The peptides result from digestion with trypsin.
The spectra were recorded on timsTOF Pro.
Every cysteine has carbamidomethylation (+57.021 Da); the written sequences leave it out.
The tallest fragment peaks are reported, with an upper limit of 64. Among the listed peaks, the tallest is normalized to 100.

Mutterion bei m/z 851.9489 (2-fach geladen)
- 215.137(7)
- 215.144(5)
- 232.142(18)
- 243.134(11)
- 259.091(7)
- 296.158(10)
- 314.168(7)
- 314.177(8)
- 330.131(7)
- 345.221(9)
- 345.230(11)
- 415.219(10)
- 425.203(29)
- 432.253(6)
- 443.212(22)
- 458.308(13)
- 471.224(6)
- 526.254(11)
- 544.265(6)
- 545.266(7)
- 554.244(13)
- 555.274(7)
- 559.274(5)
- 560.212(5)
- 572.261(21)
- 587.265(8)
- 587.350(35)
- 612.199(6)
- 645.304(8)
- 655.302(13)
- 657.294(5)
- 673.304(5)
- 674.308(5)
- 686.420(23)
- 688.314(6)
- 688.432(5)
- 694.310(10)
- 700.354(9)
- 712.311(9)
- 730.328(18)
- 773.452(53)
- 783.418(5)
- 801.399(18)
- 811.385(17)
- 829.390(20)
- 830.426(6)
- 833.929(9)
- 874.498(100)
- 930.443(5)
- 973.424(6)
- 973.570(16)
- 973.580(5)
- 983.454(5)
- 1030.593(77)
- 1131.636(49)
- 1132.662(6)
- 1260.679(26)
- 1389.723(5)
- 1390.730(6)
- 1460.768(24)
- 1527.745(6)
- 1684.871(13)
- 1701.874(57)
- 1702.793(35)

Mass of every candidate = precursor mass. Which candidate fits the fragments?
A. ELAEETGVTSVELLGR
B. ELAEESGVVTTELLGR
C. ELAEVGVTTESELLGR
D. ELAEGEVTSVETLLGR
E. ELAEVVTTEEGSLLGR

Option: A; peptide: ELAEETGVTSVELLGR. Matches among the b and y ions: 21 for A, 12 for B, 10 for C, 11 for D and 9 for E.

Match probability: 99%
Fragment assignments: 215.137 is a2, 232.142 is y2, 243.134 is b2, 259.091 is EE internal, 296.158 is b3-H2O, 314.168 is b3, 330.131 is AEE internal, 345.221 is y3, 415.219 is a4, 425.203 is b4-H2O, 443.212 is b4, 458.308 is y4, 544.265 is a5, 554.244 is b5-H2O, 572.261 is b5, 587.350 is y5, 673.304 is b6, 686.420 is y6, 712.311 is b7-H2O, 730.328 is b7, 773.452 is y7, 801.399 is a8, 811.385 is b8-H2O, 829.390 is b8, 874.498 is y8, 930.443 is b9, 973.570 is y9, 1030.593 is y10, 1131.636 is y11, 1260.679 is y12, 1389.723 is y13, 1390.730 is y13 M+1, 1460.768 is y14